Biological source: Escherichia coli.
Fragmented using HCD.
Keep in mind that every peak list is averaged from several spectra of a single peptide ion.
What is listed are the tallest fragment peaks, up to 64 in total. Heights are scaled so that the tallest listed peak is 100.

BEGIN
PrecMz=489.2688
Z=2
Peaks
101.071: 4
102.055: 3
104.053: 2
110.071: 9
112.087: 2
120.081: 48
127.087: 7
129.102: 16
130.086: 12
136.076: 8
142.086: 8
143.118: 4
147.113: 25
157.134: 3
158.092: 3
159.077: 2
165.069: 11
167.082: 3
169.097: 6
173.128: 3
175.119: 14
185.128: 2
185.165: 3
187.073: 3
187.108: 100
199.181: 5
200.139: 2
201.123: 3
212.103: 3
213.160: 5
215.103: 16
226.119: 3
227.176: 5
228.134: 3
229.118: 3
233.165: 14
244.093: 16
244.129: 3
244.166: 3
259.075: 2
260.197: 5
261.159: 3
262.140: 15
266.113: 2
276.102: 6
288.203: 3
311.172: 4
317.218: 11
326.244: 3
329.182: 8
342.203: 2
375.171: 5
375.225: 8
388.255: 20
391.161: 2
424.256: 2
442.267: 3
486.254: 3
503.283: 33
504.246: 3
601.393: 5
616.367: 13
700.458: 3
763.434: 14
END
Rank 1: DVFIN[Deamidated]AGIK, 99%
Elemental formula: C45H72N10O14; Bonds covered: 7 of 8; From protein: Thiol:disulfide interchange protein DsbA (dsbA, P0AEG4); Protein positions: 129-137; Protein's organism: Escherichia coli; Residues whose order the peaks leave open: D1-V2
What each peak is:
120.081  imm(F)
129.102  y1-H2O
130.086  y1-NH3
147.113  y1
159.077  internal-N[Deamidated]A-CO
187.073  internal-N[Deamidated]A
187.108  a2
201.123  internal-IN[Deamidated]-CO
215.103  b2
229.118  internal-IN[Deamidated]
233.165  internal-FI-CO
244.093  internal-N[Deamidated]AG
260.197  y2
261.159  internal-FI
317.218  y3
388.255  y4
486.254  y5-NH3
503.283  y5
616.367  y6
763.434  y7